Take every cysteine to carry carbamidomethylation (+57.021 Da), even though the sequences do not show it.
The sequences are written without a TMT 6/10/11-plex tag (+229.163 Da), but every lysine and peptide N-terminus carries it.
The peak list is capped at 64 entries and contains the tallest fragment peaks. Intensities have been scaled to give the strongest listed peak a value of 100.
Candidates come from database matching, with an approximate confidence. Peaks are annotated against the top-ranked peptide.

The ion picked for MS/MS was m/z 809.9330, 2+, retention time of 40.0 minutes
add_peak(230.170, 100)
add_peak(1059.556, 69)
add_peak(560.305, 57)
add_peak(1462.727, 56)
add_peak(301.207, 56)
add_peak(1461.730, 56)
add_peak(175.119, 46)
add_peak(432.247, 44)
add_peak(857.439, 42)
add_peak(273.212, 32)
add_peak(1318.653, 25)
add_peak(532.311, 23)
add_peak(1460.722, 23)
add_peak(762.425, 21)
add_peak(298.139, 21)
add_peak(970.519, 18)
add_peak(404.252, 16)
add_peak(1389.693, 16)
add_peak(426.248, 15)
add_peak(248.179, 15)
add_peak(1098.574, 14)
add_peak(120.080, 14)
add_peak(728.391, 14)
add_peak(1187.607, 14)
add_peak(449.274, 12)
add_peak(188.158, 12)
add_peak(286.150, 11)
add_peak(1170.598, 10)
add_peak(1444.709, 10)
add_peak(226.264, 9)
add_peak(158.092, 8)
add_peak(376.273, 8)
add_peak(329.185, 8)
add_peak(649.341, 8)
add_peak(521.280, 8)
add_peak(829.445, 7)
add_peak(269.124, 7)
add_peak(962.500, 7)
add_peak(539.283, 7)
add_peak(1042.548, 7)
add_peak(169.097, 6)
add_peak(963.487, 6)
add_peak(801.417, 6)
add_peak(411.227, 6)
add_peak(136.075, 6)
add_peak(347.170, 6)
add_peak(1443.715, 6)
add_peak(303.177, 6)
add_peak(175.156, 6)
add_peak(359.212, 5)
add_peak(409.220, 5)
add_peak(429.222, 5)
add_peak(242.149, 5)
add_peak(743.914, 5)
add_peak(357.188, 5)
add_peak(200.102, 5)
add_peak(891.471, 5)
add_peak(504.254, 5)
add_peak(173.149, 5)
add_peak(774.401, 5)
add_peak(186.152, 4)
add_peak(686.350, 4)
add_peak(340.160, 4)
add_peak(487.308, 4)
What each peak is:
ion	m/z
y1 +R	175.119
y2 +Q	303.177
y4 +FA	521.280
y5 +Q	649.341
y6 +I	762.425
y7 +E	891.471
y8 +A	962.500
y9 +P	1059.556
y10 +Q	1187.607
y11 +M	1318.653
b1 +A	301.207
b2 +M	432.247
b3 +Q	560.305
b5 +PA	728.391
b6 +E	857.439
b7 +I	970.519
b8 +Q	1098.574
y1-NH3	158.092
y2-NH3	286.150
y3-NH3	357.188
y4-NH3	504.254
y10-NH3	1170.598
a1	273.212
a2	404.252
a3	532.311
a6	829.445
precursor-NH3(2+)	801.417
internal PA	169.097
internal AQ	200.102
internal IQ	242.149
internal PAE	298.139
internal QFA	347.170
internal PAEIQ	539.283
internal PAEIQF	686.350
immonium F	120.080
whole tag	230.170
Best candidate: AMQPAEIQFAQR - near certain
PTMs: only the fixed ones
Elemental formula: C68[13C]4H116N19[15N]O20S
Neutral mass: 1617.851 Da
Cleavage: one end was not made by the enzyme
Residues the ladder does not order: F9-A10

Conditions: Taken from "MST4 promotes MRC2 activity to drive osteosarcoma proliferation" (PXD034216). Sample species: Homo sapiens. Sample conditions: strain: SaOS-2; material: osteosarcoma cells; tmt mix: MST4 overexpression and empty vector control, three replicates each. Digestion protease: trypsin. Data were collected with HCD fragmentation on Orbitrap Fusion.